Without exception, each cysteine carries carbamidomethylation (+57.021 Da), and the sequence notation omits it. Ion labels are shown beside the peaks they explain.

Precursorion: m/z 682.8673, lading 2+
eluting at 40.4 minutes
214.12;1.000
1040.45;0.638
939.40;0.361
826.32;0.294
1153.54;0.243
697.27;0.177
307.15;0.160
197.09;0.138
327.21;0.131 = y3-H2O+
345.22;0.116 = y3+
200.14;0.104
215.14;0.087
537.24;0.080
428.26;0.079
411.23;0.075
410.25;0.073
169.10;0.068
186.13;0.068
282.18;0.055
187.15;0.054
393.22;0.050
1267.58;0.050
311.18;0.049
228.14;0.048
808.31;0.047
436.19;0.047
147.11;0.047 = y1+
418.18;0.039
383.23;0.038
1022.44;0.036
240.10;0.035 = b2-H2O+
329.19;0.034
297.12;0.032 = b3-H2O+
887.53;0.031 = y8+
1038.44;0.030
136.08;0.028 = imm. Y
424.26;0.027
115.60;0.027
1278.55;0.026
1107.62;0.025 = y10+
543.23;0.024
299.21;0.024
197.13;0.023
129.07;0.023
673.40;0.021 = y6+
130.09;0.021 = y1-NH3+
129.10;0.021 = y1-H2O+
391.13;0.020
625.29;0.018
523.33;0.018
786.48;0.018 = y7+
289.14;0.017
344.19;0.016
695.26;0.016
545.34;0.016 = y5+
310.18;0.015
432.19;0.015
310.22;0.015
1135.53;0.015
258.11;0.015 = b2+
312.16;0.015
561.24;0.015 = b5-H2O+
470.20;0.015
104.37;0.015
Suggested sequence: EQGYTIQSIPTK
Reliability: good
Modified residues: none
Calculated mass: 1363.6983 Da
Share of listed intensity explained: 11%
Bonds covered: 7 of 11
Protein match: Glutathione biosynthesis bifunctional protein GshAB (gshAB, A0AAW9KDN7)
Residues: 642-653
Organism: Carnobacterium maltaromaticum
Residues whose order the peaks leave open: E1-Q2, G3-Y4, S8-I9, P10-T11
Likely also present: VNITLECTECK [z=2] - 214.12 [b2+], 307.15 [y2+], 428.26 [b4+], 436.19 [y3+], 537.24 [y4+], 697.27 [y5+], 826.32 [y6+], 939.40 [y7+], 1040.45 [y8+], 1153.54 [y9+], 1267.58 [y10+]

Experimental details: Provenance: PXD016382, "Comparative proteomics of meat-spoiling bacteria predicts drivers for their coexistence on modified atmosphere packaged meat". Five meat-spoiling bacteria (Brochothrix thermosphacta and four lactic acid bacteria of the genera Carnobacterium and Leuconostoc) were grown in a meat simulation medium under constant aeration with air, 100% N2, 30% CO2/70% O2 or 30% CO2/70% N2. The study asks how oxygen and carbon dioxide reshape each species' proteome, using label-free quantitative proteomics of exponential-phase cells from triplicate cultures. Experimental condition: material: bacterial cells; medium: meat simulation medium; time: exponential growth phase. The digesting enzyme was trypsin. Note that the data were acquired on Q Exactive HF-X with HCD fragmentation.